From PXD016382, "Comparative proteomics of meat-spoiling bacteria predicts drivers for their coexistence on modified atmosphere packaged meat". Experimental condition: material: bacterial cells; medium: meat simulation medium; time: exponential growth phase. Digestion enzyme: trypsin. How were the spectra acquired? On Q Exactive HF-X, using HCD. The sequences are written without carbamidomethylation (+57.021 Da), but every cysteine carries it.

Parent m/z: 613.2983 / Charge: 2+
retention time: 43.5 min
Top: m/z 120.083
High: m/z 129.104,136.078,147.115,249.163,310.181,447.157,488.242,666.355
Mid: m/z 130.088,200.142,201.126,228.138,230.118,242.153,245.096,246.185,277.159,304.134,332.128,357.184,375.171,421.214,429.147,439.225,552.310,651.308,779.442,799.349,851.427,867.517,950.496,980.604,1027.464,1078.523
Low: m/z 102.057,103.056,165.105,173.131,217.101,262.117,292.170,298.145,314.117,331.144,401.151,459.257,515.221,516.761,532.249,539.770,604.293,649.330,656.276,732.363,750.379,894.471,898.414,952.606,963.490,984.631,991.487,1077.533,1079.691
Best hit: FN(-17.03)SDINLEYK, likely
Measured neutral mass: 1224.582 Da
Fragment ions: y1 at 147.115, y2 at 310.181, y3 at 439.225, y4 at 552.310, y5 at 666.355, y6 at 779.442, y7 at 894.471, y9 at 1078.523, b2 at 245.096, b3 at 332.128, b4 at 447.157, y1-H2O at 129.104, y1-NH3 at 130.088, y2-H2O at 292.170, y3-H2O at 421.214, y5-NH3 at 649.330, y8-H2O at 963.490, b3-H2O at 314.117, b4-H2O at 429.147, b6-H2O at 656.276, b8-H2O at 898.414, a2 at 217.101, a3 at 304.134, parent-H2O 2+ at 604.293, int(IN-CO) at 200.142, int(IN) at 228.138, int(NLE) at 357.184, imm(E) at 102.057, imm(F) at 120.083, imm(Y) at 136.078